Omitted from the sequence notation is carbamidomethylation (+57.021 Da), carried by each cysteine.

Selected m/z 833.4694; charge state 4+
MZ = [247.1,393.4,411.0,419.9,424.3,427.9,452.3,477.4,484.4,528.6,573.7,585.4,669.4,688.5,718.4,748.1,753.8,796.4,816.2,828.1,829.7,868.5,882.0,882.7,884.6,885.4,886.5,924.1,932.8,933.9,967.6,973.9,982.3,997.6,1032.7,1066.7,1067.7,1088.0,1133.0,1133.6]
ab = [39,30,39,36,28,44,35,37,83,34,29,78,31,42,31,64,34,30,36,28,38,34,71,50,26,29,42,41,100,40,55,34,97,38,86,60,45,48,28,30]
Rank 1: FVITNIPAALVQTVENGQVVTLHAAGVGKIDR
Probability correct: 60%
Observed mass: 3329.848 Da
Assignments: y9 at 886.5, y18^2 at 932.8, y19^2 at 982.3, y20^2 at 1032.7, y26^3 at 882.0, b2 at 247.1, b6 at 688.5, b7^2 at 393.4, b17^2 at 884.6, y23-H2O^3 at 796.4

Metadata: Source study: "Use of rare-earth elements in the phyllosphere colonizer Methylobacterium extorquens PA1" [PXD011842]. Species of origin: Methylorubrum extorquens PA1. Experimental condition: strain: PA1; material: bacterial cells. The proteins were cleaved with trypsin. Instrument = Orbitrap Fusion; fragmentation = HCD. Fragments were measured at unit resolution, so match them within 0.5 m/z.